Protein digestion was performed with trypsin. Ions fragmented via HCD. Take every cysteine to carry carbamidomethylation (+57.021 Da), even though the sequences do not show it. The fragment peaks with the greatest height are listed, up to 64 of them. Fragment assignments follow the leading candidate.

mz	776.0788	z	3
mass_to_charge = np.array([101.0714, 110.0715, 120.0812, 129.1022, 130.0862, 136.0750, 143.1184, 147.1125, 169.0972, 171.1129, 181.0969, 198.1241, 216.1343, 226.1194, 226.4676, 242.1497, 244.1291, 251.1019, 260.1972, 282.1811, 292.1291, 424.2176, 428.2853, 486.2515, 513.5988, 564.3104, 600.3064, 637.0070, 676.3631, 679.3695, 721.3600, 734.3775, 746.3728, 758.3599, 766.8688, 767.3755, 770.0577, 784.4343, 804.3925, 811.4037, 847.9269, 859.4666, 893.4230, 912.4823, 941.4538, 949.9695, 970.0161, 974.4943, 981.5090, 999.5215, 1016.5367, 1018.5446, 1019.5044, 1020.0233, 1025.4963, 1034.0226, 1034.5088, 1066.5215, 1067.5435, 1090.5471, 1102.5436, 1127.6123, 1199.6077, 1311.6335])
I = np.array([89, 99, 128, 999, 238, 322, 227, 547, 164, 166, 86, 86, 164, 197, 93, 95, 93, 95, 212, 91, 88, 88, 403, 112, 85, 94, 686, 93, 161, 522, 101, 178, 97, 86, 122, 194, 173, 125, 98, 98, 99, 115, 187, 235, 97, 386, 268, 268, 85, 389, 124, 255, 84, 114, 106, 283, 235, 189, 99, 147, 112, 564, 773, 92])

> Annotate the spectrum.
101.07 Q immonium, 129.10 y1-H2O, 130.09 y1-NH3, 143.12 a2, 147.11 y1, 169.10 int PA, 171.11 b2, 198.12 int PQ-CO, 216.13 int SK, 226.12 int PQ, 260.20 y2, 282.18 int LPA, 428.29 y4, 564.31 b10++, 600.31 y11++, 676.36 y18+++, 734.38 b13++, 784.43 b7, 859.47 y8, 893.42 b16++, 912.48 b8, 941.45 b17-NH3++, 949.97 b17++, 974.49 y9, 981.51 b9-H2O, 999.52 b9, 1025.50 b19-NH3++, 1034.02 b19++, 1090.55 b20++, 1102.54 y10, 1127.61 b10, 1199.61 y11

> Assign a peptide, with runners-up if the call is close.
GLELRSQQSKPQDASCLPALK (very strong, 99%)